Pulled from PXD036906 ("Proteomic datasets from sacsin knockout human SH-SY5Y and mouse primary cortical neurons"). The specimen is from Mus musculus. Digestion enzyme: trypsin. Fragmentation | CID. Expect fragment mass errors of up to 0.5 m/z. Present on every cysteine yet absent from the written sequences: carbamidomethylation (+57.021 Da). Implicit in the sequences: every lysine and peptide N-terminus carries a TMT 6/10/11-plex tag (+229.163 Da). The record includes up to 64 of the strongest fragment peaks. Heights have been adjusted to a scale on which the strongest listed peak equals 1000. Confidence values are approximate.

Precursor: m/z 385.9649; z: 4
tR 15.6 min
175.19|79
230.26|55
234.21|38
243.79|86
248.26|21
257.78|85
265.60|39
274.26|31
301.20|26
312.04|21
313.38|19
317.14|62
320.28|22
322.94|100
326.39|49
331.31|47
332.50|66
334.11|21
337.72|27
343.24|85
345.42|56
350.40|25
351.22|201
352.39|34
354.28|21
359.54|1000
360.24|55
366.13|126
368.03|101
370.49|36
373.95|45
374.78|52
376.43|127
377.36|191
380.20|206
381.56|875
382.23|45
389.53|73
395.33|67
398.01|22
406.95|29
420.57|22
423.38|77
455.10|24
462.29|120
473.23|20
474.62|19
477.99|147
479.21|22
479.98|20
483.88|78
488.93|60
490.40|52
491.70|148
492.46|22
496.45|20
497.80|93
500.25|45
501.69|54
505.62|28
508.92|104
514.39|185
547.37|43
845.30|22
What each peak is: b2++ (257.78) | y1 (376.43) | b1 (377.36) | parent-H2O++++ (381.56) | y5++ (406.95) | y2 (490.40) | b6++ (497.80) | b2 or y7++ (514.39) | y3 (547.37)
Interpretation: FHSQQHGNK 0.99
Mods: only the fixed ones
Formula: C62[13C]8H107N19[15N]2O18
Theoretical neutral mass: 1539.8312 Da
Mass error: -0.5 ppm
Share of listed intensity explained: 29%
Cleavages seen: 6 of 8
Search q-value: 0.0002
Neutral mass: 1539.830 Da
Order not fixed by the main ion series: S3-Q4, Q5-H6